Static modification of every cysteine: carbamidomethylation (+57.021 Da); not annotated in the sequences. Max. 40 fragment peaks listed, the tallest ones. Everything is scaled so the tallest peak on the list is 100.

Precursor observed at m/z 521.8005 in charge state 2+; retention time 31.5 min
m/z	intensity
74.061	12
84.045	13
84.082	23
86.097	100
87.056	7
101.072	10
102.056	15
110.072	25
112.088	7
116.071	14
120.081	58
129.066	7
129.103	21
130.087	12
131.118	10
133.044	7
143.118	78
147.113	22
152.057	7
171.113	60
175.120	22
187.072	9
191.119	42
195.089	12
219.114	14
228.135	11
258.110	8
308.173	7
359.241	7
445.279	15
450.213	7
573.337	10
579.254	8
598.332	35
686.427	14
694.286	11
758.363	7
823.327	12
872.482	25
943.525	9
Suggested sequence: VAGELQAQVK
Reliability: 99%
Close rivals: none close
PTMs: none; Elemental formula: C45H79N13O15; Mass error: +4.4 ppm; Cleavages seen: 7 of 9; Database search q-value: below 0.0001; Measured neutral mass: 1041.586 Da
Marked peaks: Imm-L/I 86.097 | a2 143.118 | b2 171.113 | y8 872.482 | Imm-K-NH3 84.082 | y1 147.113 | y1-H2O 129.103 | y4 445.279 | Imm-E 102.056 | y6 686.427 | Imm-E-H2O 84.045 | y1-NH3 130.087 | b3 228.135 | y5 573.337 | Imm-Q 101.072 | internal GE 187.072 | y9 943.525 | internal AGE 258.110 | internal AG 129.066
Probable second peptide in the scan: AFEDEMSGR, 2+, precursor 521.22. Ions: y1 175.120 | b2 219.114 | y4 450.213 | y5 579.254 | y6 694.286 | y7 823.327

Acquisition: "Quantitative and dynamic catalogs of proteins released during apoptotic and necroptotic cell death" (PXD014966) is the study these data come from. organism=Homo sapiens. Recorded for this sample: time: 3 h; method: label-free. The protein sample was treated with trypsin for digestion. Ion dissociation was performed by HCD.